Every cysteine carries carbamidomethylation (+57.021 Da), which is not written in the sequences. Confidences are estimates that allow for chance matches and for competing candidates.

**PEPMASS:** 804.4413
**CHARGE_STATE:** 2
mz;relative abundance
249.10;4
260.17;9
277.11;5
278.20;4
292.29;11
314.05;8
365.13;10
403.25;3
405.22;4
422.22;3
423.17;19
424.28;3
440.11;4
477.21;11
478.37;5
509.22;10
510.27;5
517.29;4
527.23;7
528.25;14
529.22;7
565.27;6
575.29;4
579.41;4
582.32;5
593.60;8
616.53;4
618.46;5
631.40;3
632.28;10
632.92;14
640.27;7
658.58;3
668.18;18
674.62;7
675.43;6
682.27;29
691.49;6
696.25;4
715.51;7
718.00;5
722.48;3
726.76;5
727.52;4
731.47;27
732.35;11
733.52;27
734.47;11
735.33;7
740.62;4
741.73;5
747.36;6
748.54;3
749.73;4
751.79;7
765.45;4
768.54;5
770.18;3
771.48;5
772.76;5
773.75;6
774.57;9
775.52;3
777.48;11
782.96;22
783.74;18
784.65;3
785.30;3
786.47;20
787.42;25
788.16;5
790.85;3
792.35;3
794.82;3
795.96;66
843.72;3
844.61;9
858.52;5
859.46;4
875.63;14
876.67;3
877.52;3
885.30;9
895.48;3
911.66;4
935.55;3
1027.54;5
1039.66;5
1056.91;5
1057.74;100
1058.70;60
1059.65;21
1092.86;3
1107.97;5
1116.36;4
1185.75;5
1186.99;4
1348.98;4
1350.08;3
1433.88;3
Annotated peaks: 579.41 y5, 733.52 y7, 1057.74 y10, 1185.75 y11, 1348.98 y12, 260.17 b2, 423.17 b3, 747.36 b6, 875.63 b7, 682.27 b12++, 731.47 b13++, 618.46 y6-H2O, 844.61 y8-NH3, 405.22 b3-H2O, 631.40 b5-NH3, 858.52 b7-NH3, 424.28 b3 isotope, 734.47 y7 isotope, 748.54 b6 isotope, 876.67 b7 isotope, 1058.70 y10 isotope, 1350.08 y12 isotope
Call: CVYKPVQPGPHVVK (confidence 99%)
Modifications: only the fixed ones
Chemical formula: C74H118N20O18S
Monoisotopic mass: 1606.8654 Da
Precursor mass error: +1.7 ppm
Bond coverage: 8 of 13
Neutral mass: 1606.868 Da
Residues the ladder does not order: C1-V2, P5-V6, P8-G9, P10-V12

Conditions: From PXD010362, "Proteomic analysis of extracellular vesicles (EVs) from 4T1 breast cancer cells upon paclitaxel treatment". This sample is of Mus musculus origin. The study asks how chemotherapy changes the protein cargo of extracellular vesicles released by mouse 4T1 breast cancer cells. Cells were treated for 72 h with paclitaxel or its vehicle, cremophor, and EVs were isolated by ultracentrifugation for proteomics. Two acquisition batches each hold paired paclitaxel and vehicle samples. Sample conditions: strain: 4T1; material: extracellular vesicles; treatment: paclitaxel; time: 72 h; medium: EV-depleted medium with 5% FBS. Mass spectrometer: LTQ Orbitrap Elite. The fragment scans are low resolution (about ±0.5 m/z).